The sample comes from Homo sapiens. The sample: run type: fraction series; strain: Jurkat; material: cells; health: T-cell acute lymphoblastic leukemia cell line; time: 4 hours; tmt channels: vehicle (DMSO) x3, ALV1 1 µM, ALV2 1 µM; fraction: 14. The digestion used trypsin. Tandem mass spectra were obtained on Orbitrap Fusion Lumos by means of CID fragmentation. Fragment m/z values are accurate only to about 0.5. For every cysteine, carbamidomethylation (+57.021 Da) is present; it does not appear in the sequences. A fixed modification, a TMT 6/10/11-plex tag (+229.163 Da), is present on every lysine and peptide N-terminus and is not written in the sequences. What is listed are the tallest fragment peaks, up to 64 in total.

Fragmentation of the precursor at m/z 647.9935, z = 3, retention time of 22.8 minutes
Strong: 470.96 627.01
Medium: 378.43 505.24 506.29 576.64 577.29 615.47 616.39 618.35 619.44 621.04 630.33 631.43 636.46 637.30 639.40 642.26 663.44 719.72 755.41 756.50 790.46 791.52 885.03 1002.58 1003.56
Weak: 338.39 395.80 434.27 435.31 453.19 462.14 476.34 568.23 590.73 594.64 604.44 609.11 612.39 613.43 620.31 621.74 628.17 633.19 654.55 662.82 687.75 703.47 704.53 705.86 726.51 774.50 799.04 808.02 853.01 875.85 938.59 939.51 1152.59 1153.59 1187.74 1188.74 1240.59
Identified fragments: 470.96: y9²⁺; 505.24: y5; 618.35: y6; 719.72: b11²⁺; 755.41: y7; 790.46: b5; 1002.58: b7; 378.43: y7²⁺; 619.44: y6 iso1; 506.29: y5 iso1; 756.50: y7 iso1; 434.27: y4; 604.44: b3; 703.47: b4; 662.82: b10²⁺; 1152.59: y11; 476.34: b2; 1187.74: b9; 435.31: y4 iso1
Putative peptide: VM[+15.9949]QVSPDGQHLASGDR (firm, 99%)
Modified residues: oxidation on M2; Error: +0.5 ppm; Explained intensity: 31%; Protein: WD repeat-containing protein 62 (WDR62, O43379); Protein positions: 497-512; Organism: Homo sapiens